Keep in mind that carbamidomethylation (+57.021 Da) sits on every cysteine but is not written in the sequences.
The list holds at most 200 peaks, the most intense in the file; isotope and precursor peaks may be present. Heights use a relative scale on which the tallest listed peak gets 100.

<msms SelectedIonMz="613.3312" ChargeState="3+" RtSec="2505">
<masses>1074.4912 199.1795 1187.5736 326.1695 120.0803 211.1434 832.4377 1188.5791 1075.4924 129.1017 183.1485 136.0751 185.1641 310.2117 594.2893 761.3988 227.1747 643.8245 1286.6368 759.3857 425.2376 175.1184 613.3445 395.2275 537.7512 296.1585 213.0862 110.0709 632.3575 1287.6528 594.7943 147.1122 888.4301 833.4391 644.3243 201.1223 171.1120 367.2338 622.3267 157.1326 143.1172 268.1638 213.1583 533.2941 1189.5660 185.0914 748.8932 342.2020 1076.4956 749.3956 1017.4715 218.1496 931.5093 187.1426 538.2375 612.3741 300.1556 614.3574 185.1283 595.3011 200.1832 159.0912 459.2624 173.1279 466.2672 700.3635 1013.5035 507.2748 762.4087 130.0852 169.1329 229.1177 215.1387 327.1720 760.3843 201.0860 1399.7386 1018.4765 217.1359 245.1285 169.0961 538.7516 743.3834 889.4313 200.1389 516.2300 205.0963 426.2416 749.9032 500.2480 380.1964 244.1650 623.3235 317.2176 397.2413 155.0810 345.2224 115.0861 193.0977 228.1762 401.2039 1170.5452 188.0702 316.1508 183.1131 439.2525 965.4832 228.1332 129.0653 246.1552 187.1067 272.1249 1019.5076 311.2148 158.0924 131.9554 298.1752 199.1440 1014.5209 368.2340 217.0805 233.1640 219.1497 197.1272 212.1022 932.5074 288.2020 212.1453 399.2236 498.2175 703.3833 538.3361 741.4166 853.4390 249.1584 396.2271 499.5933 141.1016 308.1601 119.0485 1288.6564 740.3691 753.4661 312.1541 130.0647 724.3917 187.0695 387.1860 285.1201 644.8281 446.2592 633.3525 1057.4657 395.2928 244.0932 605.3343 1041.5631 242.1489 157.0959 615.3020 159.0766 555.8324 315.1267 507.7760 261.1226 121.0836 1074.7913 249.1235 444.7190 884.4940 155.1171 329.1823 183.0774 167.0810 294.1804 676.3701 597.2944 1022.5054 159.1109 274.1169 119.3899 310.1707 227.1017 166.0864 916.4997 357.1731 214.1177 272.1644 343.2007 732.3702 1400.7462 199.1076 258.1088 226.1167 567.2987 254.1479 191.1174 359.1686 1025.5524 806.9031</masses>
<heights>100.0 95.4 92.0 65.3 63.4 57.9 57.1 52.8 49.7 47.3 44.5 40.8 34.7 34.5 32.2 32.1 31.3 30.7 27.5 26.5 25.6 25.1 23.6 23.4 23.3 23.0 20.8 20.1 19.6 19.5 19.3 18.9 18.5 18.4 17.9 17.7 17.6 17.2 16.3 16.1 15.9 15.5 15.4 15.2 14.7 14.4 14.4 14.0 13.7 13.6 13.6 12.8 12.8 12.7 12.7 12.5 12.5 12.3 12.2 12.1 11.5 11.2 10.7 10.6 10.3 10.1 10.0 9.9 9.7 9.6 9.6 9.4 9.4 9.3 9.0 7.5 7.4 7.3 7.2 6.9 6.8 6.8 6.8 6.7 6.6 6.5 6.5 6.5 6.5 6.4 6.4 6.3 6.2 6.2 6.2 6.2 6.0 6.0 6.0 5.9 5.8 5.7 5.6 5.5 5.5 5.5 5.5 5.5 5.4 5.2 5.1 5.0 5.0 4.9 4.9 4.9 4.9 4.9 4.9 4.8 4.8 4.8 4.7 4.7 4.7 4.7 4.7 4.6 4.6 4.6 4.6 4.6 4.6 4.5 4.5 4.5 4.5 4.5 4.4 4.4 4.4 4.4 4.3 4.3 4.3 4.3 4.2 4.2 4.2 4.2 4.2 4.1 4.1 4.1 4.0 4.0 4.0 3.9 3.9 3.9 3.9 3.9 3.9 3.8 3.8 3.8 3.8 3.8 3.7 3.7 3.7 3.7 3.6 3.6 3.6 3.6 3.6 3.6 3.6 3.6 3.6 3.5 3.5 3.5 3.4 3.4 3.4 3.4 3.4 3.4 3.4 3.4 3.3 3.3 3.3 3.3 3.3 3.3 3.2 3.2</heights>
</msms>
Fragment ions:
* 175.1184 = y1
* 246.1552 = y2
* 345.2224 = y3
* 459.2624 = y4
* 622.3267 = y5
* 759.3857 = y6
* 380.1964 = y6^2
* 888.4301 = y7
* 444.7190 = y7^2
* 1017.4715 = y8
* 1074.4912 = y9
* 537.7512 = y9^2
* 1187.5736 = y10
* 594.2893 = y10^2
* 1286.6368 = y11
* 643.8245 = y11^2
* 1399.7386 = y12
* 700.3635 = y12^2
* 748.8932 = y13^2
* 227.1747 = b2
* 342.2020 = b3
* 439.2525 = b4
* 832.4377 = b15^2
* 158.0924 = y1-NH3
* 1057.4657 = y9-NH3
* 1170.5452 = y10-NH3
* 199.1795 = a2
* 143.1172 = internal IG-CO
* 159.0766 = internal GE-CO
* 171.1120 = internal IG
* 183.1485 = internal PL-CO
* 185.0914 = internal DP-CO
* 185.1641 = internal LV-CO
* 187.0695 = internal GE
* 201.1223 = internal LD-CO
* 211.1434 = internal PL
* 213.0862 = internal DP
* 213.1583 = internal LV
* 214.1177 = internal NV
* 229.1177 = internal LD
* 300.1556 = internal IGE
* 310.2117 = internal PLV
* 326.1695 = internal LDP
* 399.2236 = internal VIGE
* 425.2376 = internal DPLV
* 110.0709 = Imm-H
* 136.0751 = Imm-Y
* 200.1832 = a2 M+1
* 212.1453 = internal PL M+1
* 228.1762 = b2 M+1
* 311.2148 = internal PLV M+1
* 327.1720 = internal LDP M+1
* 426.2416 = internal DPLV M+1
* 594.7943 = y10^2 M+1
* 595.3011 = y10^2 M+2
* 644.3243 = y11^2 M+1
* 644.8281 = y11^2 M+2
* 749.3956 = y13^2 M+1
* 749.9032 = y13^2 M+2
* 760.3843 = y6 M+1
* 889.4313 = y7 M+1
* 1018.4765 = y8 M+1
* 1075.4924 = y9 M+1
* 1076.4956 = y9 M+2
* 1188.5791 = y10 M+1
* 1400.7462 = y12 M+1
Leading candidate: ILDPLVIGEEHYNVAR
Probability: 99%
Elemental formula: C83H132N22O25
Calculated monoisotopic mass: 1836.9734 Da
Explained intensity: 58%
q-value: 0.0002
Precursor neutral mass: 1836.972 Da
Residues whose order the peaks leave open: none

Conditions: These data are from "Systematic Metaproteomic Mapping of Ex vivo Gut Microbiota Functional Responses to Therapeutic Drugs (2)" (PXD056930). Sample conditions: organism: human gut metagenome; material: feces (ex vivo cultured gut microbiota). Proteolytic enzyme: trypsin. Fragmentation was carried out by HCD, with Orbitrap Exploris 480 as the instrument.